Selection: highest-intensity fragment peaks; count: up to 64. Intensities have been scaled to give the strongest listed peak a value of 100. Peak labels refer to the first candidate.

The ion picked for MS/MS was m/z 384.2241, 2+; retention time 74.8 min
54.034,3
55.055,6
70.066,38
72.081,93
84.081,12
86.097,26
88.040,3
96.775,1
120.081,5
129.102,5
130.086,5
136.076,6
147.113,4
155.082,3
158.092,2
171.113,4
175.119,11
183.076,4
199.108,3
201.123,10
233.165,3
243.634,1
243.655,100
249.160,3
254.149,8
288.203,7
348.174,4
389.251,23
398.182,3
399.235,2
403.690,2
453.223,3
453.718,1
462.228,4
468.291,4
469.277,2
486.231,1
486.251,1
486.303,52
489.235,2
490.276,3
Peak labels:
70.066 → P immonium
72.081 → V immonium
86.097 → L/I immonium
155.082 → a2
158.092 → y1-NH3
171.113 → int AV
175.119 → y1
183.076 → b2
199.108 → int PT
243.655 → y4^2+
254.149 → a3
288.203 → y2
389.251 → y3
468.291 → y4-H2O
469.277 → y4-NH3
486.303 → y4
Sequence: [Gln->pyro-Glu]-QAVPTLR - 99%
Monoisotopic mass: 766.4337 Da
Precursor mass error: -0.1 ppm
Intensity explained: 80%
Bond coverage: 5 of 6
Protein match: DNA-directed RNA polymerase subunit beta (rpoB, P0A8V4)
Location: 688-694
Neutral mass: 766.434 Da

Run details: Organisms in this study: Escherichia coli and Bacillus subtilis subsp. subtilis 6051-HGW. Cell pellets lysed in SDS/DTT buffer at 95 °C, FASP tryptic digestion; 400-800 ng peptides on C18 precolumn and 50 cm PepMap C18 column, 140 min gradient, Q Exactive Plus, MS1 resolution 70,000, data-dependent MS/MS. Conditions of this sample: strain: K12; material: cells; medium: M9 minimal medium with glucose; treatment: glucose-2-13C labeling; dose: 0% 13C2 glucose (natural abundance). Proteins were cut into peptides with trypsin. MS instrument: Q Exactive Plus | fragmentation: HCD.